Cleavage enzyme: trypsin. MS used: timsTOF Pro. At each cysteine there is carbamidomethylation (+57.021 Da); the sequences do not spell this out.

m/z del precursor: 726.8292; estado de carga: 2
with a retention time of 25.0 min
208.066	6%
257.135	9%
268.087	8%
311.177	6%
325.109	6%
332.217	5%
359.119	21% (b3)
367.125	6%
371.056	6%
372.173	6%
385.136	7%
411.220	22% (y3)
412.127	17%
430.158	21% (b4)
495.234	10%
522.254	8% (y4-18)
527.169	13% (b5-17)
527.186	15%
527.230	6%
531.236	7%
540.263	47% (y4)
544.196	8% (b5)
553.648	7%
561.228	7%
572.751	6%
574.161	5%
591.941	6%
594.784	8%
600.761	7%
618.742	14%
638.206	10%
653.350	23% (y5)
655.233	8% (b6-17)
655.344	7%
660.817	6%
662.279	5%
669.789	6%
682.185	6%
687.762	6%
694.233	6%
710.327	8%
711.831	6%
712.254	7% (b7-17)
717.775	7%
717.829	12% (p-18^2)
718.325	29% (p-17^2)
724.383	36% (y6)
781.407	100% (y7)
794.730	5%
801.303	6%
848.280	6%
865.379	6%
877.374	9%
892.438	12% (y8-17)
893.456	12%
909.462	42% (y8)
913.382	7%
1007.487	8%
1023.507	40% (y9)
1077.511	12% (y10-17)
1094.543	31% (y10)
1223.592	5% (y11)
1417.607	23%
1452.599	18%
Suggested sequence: DNEANQGAIETYK
Confidence: 99%
Error: -6.2 ppm | Explained intensity: 59% | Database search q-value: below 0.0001 | Order taken from the database: D1-N2, T11-K13